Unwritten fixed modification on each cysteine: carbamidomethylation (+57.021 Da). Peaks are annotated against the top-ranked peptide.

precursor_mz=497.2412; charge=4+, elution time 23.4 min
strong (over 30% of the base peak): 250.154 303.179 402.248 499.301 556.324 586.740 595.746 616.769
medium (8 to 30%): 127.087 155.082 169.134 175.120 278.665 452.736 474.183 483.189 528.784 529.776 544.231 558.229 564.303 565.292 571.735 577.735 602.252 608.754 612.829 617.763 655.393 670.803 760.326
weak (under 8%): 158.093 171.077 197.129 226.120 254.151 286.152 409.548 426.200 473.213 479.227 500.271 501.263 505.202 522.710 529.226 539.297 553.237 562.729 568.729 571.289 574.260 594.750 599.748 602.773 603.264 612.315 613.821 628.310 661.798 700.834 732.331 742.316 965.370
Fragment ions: nothing assigned
Putative IDs: unassigned

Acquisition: Sample: Homo sapiens. The sample: material: annulus fibrosus; clinical group: adolescent idiopathic scoliosis (young, non-degenerated); treatment: ex vivo explant culture with heavy arginine and lysine in hypoxia (1% oxygen); time: 7 days; medium: arginine- and lysine-free alpha-MEM with 10% dialysed FBS, Arg6 and Lys4. For digestion, trypsin was used. Fragmentation by HCD; spectra measured on Orbitrap Fusion Lumos.